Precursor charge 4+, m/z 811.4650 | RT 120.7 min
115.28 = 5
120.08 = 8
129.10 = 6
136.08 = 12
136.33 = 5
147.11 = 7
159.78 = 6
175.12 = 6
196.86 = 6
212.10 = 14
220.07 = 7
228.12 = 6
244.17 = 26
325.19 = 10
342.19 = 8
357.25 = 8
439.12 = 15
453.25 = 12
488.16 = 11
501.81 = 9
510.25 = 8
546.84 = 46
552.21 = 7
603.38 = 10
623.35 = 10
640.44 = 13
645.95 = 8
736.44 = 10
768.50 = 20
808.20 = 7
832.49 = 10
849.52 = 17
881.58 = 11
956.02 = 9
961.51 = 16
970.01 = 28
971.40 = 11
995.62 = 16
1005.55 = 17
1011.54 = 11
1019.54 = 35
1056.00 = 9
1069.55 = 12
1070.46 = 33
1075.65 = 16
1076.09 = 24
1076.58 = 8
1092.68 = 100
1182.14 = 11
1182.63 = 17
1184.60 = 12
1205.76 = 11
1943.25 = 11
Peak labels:
y1 147.11
y2 244.17
y3 357.25
y6 640.44
y7 768.50
y8 881.58
y9 995.62
y10 1092.68
y10^2 546.84
y11 1205.76
y11^2 603.38
b4 488.16
b9 1069.55
b18^2 970.01
b19^2 1019.54
b20^2 1076.09
y1-18 129.10
y10-17 1075.65
b18-17^2 961.51
int(PN) 212.10
int(LPN) 325.19
int(PNIQ) 453.25
int(PNIQAV) 623.35
Proposed sequence: NDEELNKLLGK[Carboxymethyl]VTIAQGGVLPNIQAVLLPK - speculative
Precursor neutral mass: 3241.831 Da

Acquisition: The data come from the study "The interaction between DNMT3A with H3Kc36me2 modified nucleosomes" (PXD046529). Sample source (organism): Homo sapiens. The proteins were cleaved with trypsin. Data were collected on Orbitrap Fusion Lumos.